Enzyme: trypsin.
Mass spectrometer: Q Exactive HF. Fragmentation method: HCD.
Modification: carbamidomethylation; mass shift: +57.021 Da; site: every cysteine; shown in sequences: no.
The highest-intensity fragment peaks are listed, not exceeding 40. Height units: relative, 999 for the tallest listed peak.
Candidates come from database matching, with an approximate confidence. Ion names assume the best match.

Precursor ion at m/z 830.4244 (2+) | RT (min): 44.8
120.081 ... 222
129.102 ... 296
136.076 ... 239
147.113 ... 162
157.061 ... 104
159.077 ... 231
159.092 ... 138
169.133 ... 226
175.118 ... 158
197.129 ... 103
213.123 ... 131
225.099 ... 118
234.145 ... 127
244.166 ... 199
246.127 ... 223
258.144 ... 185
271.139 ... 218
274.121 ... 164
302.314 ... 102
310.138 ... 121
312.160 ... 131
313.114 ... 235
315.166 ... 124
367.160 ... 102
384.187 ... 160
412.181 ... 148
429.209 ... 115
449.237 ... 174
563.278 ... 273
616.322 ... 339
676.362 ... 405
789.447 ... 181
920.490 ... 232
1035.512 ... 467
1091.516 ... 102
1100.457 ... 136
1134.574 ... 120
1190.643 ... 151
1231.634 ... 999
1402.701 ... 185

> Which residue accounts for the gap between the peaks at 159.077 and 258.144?
Gap: 99.067 | Match: valine (V) | Residue mass: 99.068

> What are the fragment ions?
129.102 y1-H2O | 147.113 y1 | 159.077 b2 | 169.133 int(PV-CO) | 197.129 int(PV) | 234.145 y2 | 258.144 b3 | 271.139 int(VGN) | 315.166 b4 | 412.181 b5-NH3 | 429.209 b5 | 449.237 y4 | 563.278 y5 | 616.322 y11 2+ | 676.362 y6 | 789.447 y7 | 920.490 y8 | 1035.512 y9 | 1134.574 y10 | 1231.634 y11 | 1402.701 y13

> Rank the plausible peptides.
{"SAVGNPVDMILNSQSK": "99%"}

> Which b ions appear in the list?
b2, b3, b4 and b5.

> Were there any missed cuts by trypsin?
There are none.